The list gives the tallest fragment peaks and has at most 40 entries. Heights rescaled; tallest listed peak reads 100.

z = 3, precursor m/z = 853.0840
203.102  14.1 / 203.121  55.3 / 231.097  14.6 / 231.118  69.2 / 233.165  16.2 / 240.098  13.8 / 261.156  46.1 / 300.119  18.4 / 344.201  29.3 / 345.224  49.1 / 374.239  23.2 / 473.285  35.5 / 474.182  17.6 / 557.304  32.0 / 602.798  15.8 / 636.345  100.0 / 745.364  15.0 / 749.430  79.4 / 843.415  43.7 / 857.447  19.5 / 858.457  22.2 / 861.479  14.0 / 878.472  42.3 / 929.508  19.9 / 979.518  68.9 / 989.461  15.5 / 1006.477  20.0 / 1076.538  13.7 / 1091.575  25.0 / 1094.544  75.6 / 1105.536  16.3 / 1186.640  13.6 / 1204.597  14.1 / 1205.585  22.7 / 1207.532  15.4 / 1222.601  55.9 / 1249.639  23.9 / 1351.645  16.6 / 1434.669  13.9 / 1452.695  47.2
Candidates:
#1 MVIWGANAYVTEQDTEIYQGIR (confident)
PTMs: none; Monoisotopic mass: 2556.2319 Da; Precursor mass error: -0.7 ppm; Matched intensity: 75%; Bond coverage: 14 of 21; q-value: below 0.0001; Source protein: Biphenyl hydrolase like (BPHL, F1MFG7); Residues: 171-192; Protein's organism: Bos taurus; Precursor neutral mass: 2556.230 Da; Order not shown by the fragments: M1-V2, W4-A8, G20-R22
Assignments:
* 345.224 = y3
* 473.285 = y4
* 636.345 = y5
* 749.430 = y6
* 878.472 = y7
* 979.518 = y8
* 1094.544 = y9
* 1222.601 = y10
* 1351.645 = y11
* 1452.695 = y12
* 231.118 = b2
* 344.201 = b3
* 843.415 = b8
* 1006.477 = b9
* 1105.536 = b10
* 1076.538 = y9-H2O
* 1204.597 = y10-H2O
* 1205.585 = y10-NH3
* 602.798 = y10-H2O^2
* 1434.669 = y12-H2O
* 989.461 = b9-NH3
* 203.121 = a2
* 203.102 = TE-CO internal
* 231.097 = TE internal
* 474.182 = TEQD internal
Likely interfering peptide: LFAQLAGDDM[Oxidation]EVSATELM[Oxidation]NILNK, charge 3, m/z 852.42; its peaks: y2 261.156, y3 374.239, y7 861.479, y9 1091.575, b11 1207.532, y11 1249.639

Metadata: Origin (species): Bos taurus. Recorded for this sample: strain: German Holstein; material: kidney cortex and medulla; medium: total mixed ration, 15% crude protein. The sample was digested using trypsin. Note that the instrument was Q Exactive HF.